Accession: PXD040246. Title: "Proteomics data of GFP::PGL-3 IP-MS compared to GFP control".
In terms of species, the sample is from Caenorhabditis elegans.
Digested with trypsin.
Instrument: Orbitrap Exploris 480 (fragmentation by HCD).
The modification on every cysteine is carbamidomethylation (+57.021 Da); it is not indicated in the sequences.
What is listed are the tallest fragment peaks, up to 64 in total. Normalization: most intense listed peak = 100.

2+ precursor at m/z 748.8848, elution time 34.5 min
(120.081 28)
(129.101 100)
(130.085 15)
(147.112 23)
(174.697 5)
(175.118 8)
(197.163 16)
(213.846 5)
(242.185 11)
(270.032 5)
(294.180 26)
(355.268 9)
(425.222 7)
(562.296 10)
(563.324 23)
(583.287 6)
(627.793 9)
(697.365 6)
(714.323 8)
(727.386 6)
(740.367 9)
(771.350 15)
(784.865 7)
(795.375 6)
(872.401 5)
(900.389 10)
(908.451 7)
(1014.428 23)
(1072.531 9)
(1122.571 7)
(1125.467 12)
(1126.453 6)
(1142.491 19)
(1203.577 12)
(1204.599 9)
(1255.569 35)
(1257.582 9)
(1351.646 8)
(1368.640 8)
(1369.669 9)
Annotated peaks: 147.112 is y1; 294.180 is y2; 425.222 is y3; 583.287 is y5; 714.323 is y6; 771.350 is y7; 900.389 is y8; 1014.428 is y9; 1142.491 is y10; 1255.569 is y11; 1368.640 is y12; 242.185 is b2; 355.268 is b3; 1072.531 is b10; 1203.577 is b11; 129.101 is y1-H2O; 130.085 is y1-NH3; 1125.467 is y10-NH3; 1351.646 is y12-NH3; 740.367 is parent-NH3(2+); 120.081 is F immonium
Matches:
1) KIIQNEGMSAMFK, probability 0.99
PTMs: none | Chemical formula: C65H109N17O19S2 | Error: +1.6 ppm | Share of listed intensity explained: 71% | Bonds covered: 11 of 12 | Stretches of unproven order: S9-A10